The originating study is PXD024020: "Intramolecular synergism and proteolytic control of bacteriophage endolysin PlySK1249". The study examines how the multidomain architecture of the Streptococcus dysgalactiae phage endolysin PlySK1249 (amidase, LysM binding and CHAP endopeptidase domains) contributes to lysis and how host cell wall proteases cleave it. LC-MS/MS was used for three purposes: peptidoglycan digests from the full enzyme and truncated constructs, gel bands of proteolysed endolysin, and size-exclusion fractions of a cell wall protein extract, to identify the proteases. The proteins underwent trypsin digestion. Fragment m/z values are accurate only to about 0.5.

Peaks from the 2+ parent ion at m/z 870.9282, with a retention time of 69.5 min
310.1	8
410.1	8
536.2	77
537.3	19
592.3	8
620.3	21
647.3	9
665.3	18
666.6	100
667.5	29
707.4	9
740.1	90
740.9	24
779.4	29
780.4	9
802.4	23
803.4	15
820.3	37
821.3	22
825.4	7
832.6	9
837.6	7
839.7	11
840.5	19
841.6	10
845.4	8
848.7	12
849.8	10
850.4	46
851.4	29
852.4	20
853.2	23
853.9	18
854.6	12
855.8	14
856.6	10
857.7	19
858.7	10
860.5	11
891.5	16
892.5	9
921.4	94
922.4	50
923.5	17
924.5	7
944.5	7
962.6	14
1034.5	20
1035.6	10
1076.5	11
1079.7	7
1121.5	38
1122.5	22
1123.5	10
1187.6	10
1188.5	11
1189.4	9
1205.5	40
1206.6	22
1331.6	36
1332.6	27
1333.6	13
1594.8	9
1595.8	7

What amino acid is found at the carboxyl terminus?
The residue is lysine (K).

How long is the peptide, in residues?
15 residues long.

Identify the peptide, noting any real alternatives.
FDFPISIAANEPEYK (0.99)

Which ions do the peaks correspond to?
310.1	y2
410.1	b3
536.2	y4
537.3	y4 M+1
592.3	a5
620.3	b5
647.3	y5-H2O
665.3	y5
666.6	y12(2+)
707.4	b6
740.1	y13(2+)
779.4	y6
780.4	y6 M+1
802.4	b7-H2O
803.4	b7-H2O M+1
820.3	b7
821.3	b7 M+1
850.4	y7
851.4	y7 M+1
891.5	b8
892.5	b8 M+1
921.4	y8
922.4	y8 M+1
944.5	b9-H2O
962.6	b9
1034.5	y9
1035.6	y9 M+1
1076.5	b10
1121.5	y10
1122.5	y10 M+1
1187.6	b11-H2O
1188.5	b11-NH3
1189.4	b11-NH3 M+1
1205.5	b11
1206.6	b11 M+1
1331.6	y12
1332.6	y12 M+1
1594.8	b14
1595.8	b14 M+1

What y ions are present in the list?
y2, y4, y5, y6, y7, y8, y9, y10, y12 and y13.